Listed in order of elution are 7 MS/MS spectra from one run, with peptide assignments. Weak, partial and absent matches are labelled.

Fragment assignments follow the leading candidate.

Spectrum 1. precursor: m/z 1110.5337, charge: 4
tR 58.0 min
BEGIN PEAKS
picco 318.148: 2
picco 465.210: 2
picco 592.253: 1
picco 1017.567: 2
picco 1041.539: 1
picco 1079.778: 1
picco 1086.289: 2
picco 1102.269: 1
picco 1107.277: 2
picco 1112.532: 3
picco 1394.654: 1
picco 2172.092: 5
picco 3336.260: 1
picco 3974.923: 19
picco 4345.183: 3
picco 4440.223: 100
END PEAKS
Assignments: nothing assigned
Plausible peptides: unidentified

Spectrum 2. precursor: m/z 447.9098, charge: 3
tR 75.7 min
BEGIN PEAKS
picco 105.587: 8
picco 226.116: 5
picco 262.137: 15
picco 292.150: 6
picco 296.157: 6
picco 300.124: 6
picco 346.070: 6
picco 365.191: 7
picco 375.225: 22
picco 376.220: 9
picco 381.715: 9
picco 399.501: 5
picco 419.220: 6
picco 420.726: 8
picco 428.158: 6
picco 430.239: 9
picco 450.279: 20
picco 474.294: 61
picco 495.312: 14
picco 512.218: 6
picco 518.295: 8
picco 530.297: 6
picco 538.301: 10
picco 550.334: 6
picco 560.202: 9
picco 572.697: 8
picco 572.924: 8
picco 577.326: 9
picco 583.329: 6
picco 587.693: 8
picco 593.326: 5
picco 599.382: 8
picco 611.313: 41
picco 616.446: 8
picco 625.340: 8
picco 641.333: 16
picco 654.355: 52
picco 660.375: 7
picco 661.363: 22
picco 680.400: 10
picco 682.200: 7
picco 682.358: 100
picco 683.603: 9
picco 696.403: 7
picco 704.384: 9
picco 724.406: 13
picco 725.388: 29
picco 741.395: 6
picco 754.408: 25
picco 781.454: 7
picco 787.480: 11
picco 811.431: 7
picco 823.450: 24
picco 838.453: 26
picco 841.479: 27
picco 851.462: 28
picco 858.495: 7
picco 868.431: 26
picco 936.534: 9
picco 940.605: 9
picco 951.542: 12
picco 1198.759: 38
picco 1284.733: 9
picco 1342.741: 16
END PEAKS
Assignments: nothing assigned
Plausible peptides: unknown

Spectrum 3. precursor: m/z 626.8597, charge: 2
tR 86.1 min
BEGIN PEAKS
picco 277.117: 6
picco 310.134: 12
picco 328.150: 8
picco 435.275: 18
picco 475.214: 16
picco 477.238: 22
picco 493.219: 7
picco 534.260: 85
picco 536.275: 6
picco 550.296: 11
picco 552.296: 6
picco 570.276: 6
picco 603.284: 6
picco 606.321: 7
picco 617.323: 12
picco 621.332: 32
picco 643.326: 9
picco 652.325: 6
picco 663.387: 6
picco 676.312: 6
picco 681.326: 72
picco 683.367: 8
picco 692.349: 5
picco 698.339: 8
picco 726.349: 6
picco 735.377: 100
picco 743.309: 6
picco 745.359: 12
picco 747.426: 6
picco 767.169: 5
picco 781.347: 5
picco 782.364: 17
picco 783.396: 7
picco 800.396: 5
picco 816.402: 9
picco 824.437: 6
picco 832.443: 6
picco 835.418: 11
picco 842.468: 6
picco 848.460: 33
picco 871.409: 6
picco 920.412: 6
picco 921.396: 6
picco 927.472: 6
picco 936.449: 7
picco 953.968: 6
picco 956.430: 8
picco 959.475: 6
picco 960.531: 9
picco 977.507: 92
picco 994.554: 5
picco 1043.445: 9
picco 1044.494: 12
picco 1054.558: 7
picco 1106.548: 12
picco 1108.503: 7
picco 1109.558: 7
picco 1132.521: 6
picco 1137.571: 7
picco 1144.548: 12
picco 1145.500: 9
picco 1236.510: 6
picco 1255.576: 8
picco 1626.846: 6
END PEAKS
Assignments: nothing assigned
Plausible peptides: none found
Some peaks fit a peptide that may have been co-isolated: FEELNADLFR, charge 2, m/z 627.31; its peaks: 277.117 [b2+], 435.275 [y3+], 550.296 [y4+], 621.332 [y5+], 735.377 [y6+], 848.460 [y7+], 977.507 [y8+], 1106.548 [y9+]

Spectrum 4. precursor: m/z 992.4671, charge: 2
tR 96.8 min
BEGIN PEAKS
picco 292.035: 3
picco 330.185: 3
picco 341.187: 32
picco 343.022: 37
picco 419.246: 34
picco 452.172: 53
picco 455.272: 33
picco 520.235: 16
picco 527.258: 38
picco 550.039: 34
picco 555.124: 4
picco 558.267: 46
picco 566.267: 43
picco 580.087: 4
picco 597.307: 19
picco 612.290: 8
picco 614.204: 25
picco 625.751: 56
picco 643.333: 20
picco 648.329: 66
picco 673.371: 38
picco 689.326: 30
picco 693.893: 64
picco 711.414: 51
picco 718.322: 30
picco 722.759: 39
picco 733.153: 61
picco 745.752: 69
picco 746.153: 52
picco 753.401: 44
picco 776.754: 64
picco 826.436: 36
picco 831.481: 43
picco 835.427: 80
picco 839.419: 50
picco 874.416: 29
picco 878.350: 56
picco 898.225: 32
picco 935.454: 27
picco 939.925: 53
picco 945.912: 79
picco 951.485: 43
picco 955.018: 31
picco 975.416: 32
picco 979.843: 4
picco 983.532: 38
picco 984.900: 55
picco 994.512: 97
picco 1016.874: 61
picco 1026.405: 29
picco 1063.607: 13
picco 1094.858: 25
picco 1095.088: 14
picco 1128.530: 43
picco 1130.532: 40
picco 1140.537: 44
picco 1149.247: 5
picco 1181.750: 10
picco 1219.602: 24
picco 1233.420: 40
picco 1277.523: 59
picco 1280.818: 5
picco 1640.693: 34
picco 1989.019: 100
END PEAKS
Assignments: nothing assigned
Plausible peptides: no peptide assigned

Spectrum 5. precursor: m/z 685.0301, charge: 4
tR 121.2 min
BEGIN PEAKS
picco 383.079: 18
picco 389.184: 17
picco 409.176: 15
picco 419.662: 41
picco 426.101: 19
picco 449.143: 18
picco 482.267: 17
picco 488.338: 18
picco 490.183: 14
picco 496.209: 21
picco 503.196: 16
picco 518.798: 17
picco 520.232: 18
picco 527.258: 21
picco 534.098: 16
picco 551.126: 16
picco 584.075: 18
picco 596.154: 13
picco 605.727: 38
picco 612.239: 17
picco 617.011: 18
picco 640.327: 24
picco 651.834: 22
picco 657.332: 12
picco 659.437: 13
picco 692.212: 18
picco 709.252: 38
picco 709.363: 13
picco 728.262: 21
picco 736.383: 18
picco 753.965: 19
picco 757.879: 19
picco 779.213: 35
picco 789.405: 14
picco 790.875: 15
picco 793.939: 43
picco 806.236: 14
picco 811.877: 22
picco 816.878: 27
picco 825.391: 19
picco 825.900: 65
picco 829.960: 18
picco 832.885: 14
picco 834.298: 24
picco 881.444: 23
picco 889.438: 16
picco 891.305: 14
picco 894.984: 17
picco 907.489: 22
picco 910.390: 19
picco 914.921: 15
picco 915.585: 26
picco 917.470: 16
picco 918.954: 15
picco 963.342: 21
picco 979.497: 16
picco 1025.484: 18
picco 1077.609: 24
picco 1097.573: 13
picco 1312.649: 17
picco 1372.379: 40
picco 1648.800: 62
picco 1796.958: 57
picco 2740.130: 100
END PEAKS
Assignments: nothing assigned
Plausible peptides: no confident match

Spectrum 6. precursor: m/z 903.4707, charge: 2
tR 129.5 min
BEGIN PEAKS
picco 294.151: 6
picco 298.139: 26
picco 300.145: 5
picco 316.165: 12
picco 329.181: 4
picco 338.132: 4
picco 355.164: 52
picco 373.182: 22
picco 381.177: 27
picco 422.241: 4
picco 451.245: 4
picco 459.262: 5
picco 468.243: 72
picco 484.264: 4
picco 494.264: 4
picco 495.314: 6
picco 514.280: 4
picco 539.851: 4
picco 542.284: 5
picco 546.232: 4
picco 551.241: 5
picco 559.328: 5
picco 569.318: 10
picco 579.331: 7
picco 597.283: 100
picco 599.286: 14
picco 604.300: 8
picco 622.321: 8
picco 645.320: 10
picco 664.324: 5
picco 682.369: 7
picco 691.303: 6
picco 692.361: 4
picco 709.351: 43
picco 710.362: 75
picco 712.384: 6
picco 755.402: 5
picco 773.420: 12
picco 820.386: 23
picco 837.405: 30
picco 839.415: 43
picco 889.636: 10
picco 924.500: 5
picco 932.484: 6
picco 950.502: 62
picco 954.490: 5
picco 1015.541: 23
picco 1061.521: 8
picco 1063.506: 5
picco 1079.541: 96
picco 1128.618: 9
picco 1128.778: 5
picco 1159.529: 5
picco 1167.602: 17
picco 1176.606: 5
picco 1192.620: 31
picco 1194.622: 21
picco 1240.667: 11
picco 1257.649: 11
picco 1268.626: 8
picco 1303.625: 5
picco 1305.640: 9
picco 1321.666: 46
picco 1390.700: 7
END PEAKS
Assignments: nothing assigned
Plausible peptides: not identified

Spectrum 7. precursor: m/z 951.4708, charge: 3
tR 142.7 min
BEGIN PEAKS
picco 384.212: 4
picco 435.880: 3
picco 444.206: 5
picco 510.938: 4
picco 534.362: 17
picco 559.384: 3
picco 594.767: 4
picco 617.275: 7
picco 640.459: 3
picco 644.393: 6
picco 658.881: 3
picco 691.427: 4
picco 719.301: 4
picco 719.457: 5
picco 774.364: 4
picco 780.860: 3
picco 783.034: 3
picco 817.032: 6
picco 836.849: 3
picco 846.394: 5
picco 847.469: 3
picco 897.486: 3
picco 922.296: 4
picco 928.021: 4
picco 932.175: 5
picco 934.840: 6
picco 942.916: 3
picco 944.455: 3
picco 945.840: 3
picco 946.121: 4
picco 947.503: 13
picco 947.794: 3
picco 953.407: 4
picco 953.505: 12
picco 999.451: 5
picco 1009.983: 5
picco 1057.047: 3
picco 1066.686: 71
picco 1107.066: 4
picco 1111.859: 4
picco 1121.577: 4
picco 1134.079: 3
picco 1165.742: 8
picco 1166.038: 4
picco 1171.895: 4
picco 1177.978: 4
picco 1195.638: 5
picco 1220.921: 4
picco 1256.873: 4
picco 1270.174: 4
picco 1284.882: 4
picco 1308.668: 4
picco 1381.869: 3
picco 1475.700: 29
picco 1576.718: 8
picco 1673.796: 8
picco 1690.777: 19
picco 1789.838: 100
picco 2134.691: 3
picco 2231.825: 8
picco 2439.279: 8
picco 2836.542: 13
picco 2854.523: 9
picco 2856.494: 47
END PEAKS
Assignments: nothing assigned
Plausible peptides: unassigned

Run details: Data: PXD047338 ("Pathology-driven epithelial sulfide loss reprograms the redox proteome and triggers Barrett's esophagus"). The biological material was derived from Homo sapiens. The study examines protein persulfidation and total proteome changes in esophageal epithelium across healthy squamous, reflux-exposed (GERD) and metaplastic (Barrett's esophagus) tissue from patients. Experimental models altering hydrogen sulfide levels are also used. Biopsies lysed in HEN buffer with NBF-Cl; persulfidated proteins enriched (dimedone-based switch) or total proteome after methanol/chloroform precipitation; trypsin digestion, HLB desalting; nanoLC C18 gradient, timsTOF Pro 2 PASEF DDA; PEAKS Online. Sample details: material: esophageal biopsy. Proteins were digested with trypsin. The measurements were made on timsTOF Pro 2.